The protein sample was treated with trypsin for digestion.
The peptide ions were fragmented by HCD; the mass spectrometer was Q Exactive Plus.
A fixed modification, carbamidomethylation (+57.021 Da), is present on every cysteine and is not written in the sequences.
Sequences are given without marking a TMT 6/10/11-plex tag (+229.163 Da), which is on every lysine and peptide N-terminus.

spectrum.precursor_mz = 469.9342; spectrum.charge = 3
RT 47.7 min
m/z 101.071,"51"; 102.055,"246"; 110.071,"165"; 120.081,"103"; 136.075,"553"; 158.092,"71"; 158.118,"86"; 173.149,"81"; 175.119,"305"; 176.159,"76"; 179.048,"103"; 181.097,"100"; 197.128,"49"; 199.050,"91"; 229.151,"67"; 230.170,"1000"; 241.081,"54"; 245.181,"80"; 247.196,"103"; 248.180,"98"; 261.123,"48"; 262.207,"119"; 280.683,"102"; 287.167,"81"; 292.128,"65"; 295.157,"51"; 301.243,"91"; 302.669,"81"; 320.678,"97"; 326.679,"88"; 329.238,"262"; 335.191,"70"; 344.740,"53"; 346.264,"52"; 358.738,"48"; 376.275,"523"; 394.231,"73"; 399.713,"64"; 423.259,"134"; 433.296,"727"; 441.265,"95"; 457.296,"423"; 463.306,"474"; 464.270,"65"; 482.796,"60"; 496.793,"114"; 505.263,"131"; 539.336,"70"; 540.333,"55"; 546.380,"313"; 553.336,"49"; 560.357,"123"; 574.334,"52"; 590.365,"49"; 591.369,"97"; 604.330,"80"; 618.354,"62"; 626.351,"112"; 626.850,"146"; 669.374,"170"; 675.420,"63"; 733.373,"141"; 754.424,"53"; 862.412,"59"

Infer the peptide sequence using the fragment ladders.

The uncharged mass of the precursor at m/z 469.9342 (3+) is 1406.781 Da.

y series read C-terminus first; origin at water plus a proton (19.018):
y1 376.275: +357.257 = K(+229.16)
y2 433.296: +57.021 = G
y3 546.380: +113.084 = L/I
y4 675.420: +129.040 = E
From the last y ion to the whole peptide (MH+): 732.37 = an open gap

From the N-terminus, the b series, with one proton (1.007) as its origin:
b1 329.238: +328.231 = V with the terminal +229.16
b2 457.296: +128.058 = Q
b3 604.330: +147.034 = M(+15.99)
b4 733.373: +129.043 = E
b5 862.412: +129.039 = E
Delta (MH+ - H2O - last b): 527.37 = an open gap

The peptide matched here is VQM[Oxidation]EELGK; its mass is calculated as 1406.784 Da. These steps cannot tell L from I.

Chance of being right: 99%
Labelled peaks: 101.071 imm. Q | 102.055 imm. E | 230.170 tag ion | 301.243 a1 | 329.238 b1 | 376.275 y1 | 433.296 y2 | 457.296 b2 | 540.333 b3-CH4SO | 546.380 y3 | 604.330 b3 | 669.374 b4-CH4SO | 675.420 y4 | 733.373 b4 | 862.412 b5